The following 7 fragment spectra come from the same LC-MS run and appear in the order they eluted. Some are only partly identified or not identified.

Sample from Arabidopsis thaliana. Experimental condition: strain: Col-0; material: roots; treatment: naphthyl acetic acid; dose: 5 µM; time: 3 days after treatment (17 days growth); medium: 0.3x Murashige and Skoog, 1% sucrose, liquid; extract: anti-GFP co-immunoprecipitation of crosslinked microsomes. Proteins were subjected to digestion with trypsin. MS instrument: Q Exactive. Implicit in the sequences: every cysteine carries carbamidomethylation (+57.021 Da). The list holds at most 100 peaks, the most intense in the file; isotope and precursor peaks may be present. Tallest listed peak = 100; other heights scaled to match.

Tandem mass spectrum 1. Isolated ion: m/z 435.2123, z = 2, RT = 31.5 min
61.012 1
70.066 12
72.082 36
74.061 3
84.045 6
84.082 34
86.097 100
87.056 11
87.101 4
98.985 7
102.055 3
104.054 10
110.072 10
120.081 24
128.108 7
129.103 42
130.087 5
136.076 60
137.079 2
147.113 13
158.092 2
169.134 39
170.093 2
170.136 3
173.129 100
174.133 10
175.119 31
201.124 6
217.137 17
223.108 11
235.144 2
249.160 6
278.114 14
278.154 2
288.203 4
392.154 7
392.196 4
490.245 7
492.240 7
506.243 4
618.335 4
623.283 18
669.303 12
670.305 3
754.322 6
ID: SIYNNMK [85%]; something unlisted [15%]
Modifications: none; Formula: C37H60N10O12S; Share of listed intensity explained: 62%; Order not shown by the fragments: S1-I2
Fragment ions: 84.082 immonium K-NH3; 86.097 immonium L/I; 87.056 immonium N; 87.101 immonium L/I 13C; 104.054 immonium M; 129.103 y1-H2O; 130.087 y1-NH3; 136.076 immonium Y; 137.079 immonium Y 13C; 147.113 y1; 173.129 a2; 174.133 a2 13C; 201.124 b2; 278.114 internal-YN; 278.154 y2; 392.154 internal-YNN; 392.196 y3; 506.243 y4; 669.303 y5; 670.305 y5 13C

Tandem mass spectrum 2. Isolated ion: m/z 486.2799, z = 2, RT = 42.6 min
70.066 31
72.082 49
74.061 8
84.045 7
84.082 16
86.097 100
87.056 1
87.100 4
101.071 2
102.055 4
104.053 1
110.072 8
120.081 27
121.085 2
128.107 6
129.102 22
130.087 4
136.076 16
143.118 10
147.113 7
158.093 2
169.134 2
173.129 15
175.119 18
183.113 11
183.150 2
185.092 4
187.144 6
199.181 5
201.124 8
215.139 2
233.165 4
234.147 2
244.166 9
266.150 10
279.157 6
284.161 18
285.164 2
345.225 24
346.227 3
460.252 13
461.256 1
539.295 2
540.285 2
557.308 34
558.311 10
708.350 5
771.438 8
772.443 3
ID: TVPRHHPK [45%]; something unlisted [55%]
Fragment ions: 70.066 immonium P; 72.082 immonium V; 74.061 a1; 84.082 immonium K-NH3; 110.072 immonium H; 129.102 y1-H2O; 130.087 y1-NH3; 147.113 y1; 173.129 a2; 183.113 b2-H2O; 201.124 b2; 244.166 y2; 771.438 y6; 772.443 y6 13C

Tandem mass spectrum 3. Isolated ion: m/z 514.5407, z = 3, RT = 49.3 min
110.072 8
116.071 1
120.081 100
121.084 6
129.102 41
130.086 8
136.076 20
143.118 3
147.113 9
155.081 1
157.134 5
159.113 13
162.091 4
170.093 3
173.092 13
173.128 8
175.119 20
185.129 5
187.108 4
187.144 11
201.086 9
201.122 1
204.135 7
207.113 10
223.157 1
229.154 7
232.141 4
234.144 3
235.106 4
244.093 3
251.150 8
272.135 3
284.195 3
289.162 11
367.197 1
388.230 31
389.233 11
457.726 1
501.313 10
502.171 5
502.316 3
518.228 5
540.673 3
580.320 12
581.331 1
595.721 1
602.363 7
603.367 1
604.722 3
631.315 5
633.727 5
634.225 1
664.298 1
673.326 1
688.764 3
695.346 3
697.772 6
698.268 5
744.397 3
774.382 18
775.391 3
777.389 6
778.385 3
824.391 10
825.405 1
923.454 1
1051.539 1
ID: not identified

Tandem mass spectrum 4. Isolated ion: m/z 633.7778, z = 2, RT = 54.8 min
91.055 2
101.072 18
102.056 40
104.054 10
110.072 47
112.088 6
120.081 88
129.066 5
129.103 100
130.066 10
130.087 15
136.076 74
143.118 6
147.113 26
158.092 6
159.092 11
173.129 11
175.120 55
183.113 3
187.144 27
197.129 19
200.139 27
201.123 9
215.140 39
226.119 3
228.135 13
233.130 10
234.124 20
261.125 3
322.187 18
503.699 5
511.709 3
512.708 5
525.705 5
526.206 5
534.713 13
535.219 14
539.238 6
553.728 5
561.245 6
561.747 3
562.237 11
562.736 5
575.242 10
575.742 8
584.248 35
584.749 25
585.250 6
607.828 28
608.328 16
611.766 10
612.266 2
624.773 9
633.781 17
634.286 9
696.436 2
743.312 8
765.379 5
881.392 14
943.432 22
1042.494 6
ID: none found

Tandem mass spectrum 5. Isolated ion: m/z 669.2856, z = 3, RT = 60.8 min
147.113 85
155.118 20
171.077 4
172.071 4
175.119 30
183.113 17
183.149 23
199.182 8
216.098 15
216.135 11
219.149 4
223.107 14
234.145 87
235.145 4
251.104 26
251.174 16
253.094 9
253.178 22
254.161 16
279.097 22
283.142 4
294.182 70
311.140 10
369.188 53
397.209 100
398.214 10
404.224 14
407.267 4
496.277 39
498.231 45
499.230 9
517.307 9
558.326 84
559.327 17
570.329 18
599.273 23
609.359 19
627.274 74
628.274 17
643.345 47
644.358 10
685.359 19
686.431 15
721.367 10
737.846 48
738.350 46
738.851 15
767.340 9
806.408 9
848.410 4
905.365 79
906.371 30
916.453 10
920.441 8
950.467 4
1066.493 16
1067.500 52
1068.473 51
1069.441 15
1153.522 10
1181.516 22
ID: none found

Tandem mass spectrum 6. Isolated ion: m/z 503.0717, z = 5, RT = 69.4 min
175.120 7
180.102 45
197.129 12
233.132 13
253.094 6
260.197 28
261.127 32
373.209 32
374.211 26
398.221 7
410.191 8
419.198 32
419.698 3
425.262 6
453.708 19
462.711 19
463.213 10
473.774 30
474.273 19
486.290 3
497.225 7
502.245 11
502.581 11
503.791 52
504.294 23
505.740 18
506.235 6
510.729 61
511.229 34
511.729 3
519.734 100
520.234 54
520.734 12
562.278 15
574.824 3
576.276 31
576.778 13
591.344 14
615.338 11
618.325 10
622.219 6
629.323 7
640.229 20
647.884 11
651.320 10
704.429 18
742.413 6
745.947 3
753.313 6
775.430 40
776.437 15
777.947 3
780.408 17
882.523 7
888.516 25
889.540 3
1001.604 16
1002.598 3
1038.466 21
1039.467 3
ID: ELRDHADSNIVIM(+15.99)LIGNKTDLK [90%]
Modifications: oxidation on M13; Formula: C107H183N31O36S; Share of listed intensity explained: 59%; Order not shown by the fragments: E1-H5, A6-D7, V11-I12, G16-D20, L21-K22
Fragment ions: 233.132 internal-IM(+15.99)-CO; 253.094 internal-DH; 260.197 y2; 261.127 internal-IM(+15.99); 374.211 internal-IM(+15.99)L; 410.191 b7-H2O^2+; 419.198 b7^2+; 419.698 b7^2+ 13C; 453.708 b8-H2O^2+; 462.711 b8^2+; 463.213 b8^2+ 13C; 510.729 b9-H2O^2+; 511.229 b9-H2O^2+ 13C; 511.729 b9-H2O^2+ 13C2; 519.734 b9^2+; 520.234 b9^2+ 13C; 520.734 b9^2+ 13C2; 574.824 y10^2+; 576.276 b10^2+; 576.778 b10^2+ 13C; 651.320 b5; 775.430 y7; 776.437 y7 13C; 888.516 y8; 1001.604 y9; 1038.466 b9; 1039.467 b9 13C

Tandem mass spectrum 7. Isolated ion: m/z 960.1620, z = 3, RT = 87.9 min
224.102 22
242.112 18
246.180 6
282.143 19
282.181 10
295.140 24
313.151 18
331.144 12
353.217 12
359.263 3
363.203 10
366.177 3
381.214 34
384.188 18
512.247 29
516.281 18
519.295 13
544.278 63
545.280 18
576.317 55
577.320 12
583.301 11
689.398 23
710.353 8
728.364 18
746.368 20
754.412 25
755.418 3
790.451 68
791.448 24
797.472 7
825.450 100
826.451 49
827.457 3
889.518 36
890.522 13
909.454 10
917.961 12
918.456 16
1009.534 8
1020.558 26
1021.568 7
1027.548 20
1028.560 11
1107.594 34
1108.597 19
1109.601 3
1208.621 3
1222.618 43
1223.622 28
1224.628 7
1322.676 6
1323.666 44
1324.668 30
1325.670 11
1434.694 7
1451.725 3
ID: unidentified